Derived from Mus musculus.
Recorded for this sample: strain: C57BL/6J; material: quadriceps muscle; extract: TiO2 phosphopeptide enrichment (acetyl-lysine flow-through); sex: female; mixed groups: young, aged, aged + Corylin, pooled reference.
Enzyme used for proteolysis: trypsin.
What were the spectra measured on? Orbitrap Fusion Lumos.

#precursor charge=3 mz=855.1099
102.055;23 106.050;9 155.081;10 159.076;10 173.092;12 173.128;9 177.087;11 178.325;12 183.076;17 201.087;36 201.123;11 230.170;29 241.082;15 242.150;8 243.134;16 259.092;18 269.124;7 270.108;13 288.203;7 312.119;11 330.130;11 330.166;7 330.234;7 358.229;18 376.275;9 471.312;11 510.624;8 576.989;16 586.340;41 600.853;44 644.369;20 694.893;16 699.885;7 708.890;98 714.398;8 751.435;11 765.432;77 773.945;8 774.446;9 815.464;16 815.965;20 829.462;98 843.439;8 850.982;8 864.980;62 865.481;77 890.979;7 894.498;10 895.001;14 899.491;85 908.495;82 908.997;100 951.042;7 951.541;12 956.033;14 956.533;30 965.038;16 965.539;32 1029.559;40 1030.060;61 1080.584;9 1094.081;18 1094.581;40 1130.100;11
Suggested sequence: (+229.16)-QIDQEK(+229.16)SELQASLEEAEAS (0.99)
Modified residues: a TMT 6/10/11-plex tag on the N-terminus and a TMT 6/10/11-plex tag on K6 | Mass error: +0.5 ppm | Intensity explained: 85% | Source protein: Myosin-4 (Myh4, Q5SX39) | Position in protein: 1536-1554 | Organism: Mus musculus | Peptide ends: one end was not made by the enzyme | Residues whose order the peaks leave open: A16-E17
Fragment matches:
102.055;23 [immonium E] 106.050;9 [y1+] 155.081;10 [?] 159.076;10 [y2-H2O+] 173.092;12 [int(EA-CO)] 173.128;9 [int(SL-CO)] 177.087;11 [y2+] 178.325;12 [?] 183.076;17 [int(EA-H2O)] 201.087;36 [int(EA)] 201.123;11 [int(SL)] 230.170;29 [intact tag] 241.082;15 [int(EE-H2O)] 242.150;8 [int(LQ)] 243.134;16 [int(EL)] 259.092;18 [int(EE)] 269.124;7 [?] 270.108;13 [?] 288.203;7 [?] 312.119;11 [int(EEA-H2O)] 330.130;11 [int(EEA)] 330.166;7 [int(SEL)] 330.234;7 [a1+] 358.229;18 [b1+] 376.275;9 [?] 471.312;11 [b2+] 510.624;8 [?] 576.989;16 [?] 586.340;41 [b3+] 600.853;44 [b6++] 644.369;20 [b7++] 694.893;16 [?] 699.885;7 [b8-H2O++] 708.890;98 [b8++] 714.398;8 [b4+] 751.435;11 [?] 765.432;77 [b9++] 773.945;8 [?] 774.446;9 [?] 815.464;16 [?] 815.965;20 [?] 829.462;98 [b10++] 843.439;8 [b5+] 850.982;8 [?] 864.980;62 [b11++] 865.481;77 [b11++ M+1] 890.979;7 [?] 894.498;10 [?] 895.001;14 [?] 899.491;85 [b12-H2O++] 908.495;82 [b12++] 908.997;100 [b12++ M+1] 951.042;7 [?] 951.541;12 [?] 956.033;14 [b13-H2O++] 956.533;30 [b13-NH3++] 965.038;16 [b13++] 965.539;32 [b13++ M+1] 1029.559;40 [b14++] 1030.060;61 [b14++ M+1] 1080.584;9 [?] 1094.081;18 [b15++] 1094.581;40 [b15++ M+1] 1130.100;11 [?]